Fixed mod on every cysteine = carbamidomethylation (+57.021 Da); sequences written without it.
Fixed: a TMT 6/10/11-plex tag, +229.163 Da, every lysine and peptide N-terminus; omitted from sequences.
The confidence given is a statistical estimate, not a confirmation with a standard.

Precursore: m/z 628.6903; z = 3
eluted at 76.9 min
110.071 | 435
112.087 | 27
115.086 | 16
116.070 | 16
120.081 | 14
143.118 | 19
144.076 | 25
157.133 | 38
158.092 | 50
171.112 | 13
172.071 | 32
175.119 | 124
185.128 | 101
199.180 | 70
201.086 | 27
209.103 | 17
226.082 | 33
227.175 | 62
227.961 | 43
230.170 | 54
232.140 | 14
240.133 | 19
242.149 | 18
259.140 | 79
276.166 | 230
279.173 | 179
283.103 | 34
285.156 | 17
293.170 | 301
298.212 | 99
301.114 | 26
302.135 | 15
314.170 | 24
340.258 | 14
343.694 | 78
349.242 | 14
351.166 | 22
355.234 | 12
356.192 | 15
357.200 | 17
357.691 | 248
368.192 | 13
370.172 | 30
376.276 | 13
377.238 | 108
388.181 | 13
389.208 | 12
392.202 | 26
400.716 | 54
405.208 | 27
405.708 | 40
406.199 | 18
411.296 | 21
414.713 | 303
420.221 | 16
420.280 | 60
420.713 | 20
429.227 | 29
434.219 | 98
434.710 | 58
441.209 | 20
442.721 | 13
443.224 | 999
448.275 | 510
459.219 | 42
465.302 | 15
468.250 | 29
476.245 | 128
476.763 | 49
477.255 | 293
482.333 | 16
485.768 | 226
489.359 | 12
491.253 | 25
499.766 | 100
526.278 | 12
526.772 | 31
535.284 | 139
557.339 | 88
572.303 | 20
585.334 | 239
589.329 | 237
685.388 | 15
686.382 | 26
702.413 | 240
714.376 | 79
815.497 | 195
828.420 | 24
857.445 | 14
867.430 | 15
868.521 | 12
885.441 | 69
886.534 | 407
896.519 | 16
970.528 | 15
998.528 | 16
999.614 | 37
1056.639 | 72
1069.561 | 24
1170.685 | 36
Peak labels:
175.119 y1 +R
276.166 y2 +T
405.208 y3 +E
476.245 y4 +A
589.329 y5 +I
702.413 y6 +I
815.497 y7 +L
886.534 y8 +A
999.614 y9 +I
1056.639 y10 +G
1170.685 y11 +N
377.238 b1 +F
448.275 b2 +A
585.334 b3 +H
293.170 b3 2+
714.376 b4 +E
357.691 b4 2+
828.420 b5 +N
414.713 b5 2+
885.441 b6 +G
443.224 b6 2+
998.528 b7 +I
499.766 b7 2+
1069.561 b8 +A
535.284 b8 2+
158.092 y1-NH3
259.140 y2-NH3
388.181 y3-NH3
459.219 y4-NH3
572.303 y5-NH3
685.388 y6-NH3
868.521 y8-H2O
405.708 b5-H2O 2+
406.199 b5-NH3 2+
867.430 b6-H2O
434.219 b6-H2O 2+
434.710 b6-NH3 2+
491.253 b7-NH3 2+
526.278 b8-H2O 2+
526.772 b8-NH3 2+
349.242 a1
420.280 a2
557.339 a3
686.382 a4
857.445 a6
970.528 a7
143.118 int(GI-CO)
144.076 int(NG-CO)
157.133 int(IA-CO)
171.112 int(GI)
172.071 int(NG)
185.128 int(IA)
199.180 int(LI-CO)
201.086 int(AE)
209.103 int(AH)
227.175 int(LI)
242.149 int(GIA)
283.103 int(ENG-H2O)
285.156 int(NGI)
298.212 int(IAL)
301.114 int(ENG)
302.135 int(AET)
314.170 int(IAE)
340.258 int(LII)
355.234 int(GIAL)
356.192 int(NGIA)
411.296 int(IALI)
110.071 H immonium
112.087 R-NH3 immonium
120.081 F immonium
230.170 intact tag
Best hit: FAHENGIALIIAETR (99%)
Modifications: only the fixed ones
Elemental formula: C82[13C]4H139N22[15N]O24
Theoretical neutral mass: 1883.0468 Da
Explained intensity: 84%
Taxon: Drosophila melanogaster
Observed mass: 1883.049 Da

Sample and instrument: organism=Drosophila melanogaster. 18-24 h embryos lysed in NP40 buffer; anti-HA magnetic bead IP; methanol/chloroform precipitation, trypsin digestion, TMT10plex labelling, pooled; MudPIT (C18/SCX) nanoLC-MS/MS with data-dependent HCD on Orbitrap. Sample conditions: material: embryos; time: 18-24 h after egg laying; extract: anti-HA immunoprecipitation; mixed conditions: BRWD3-HA IP and Oregon-R control IP, 3 replicates each. Digestion: trypsin. Fragmentation by HCD; spectra measured on Orbitrap Fusion.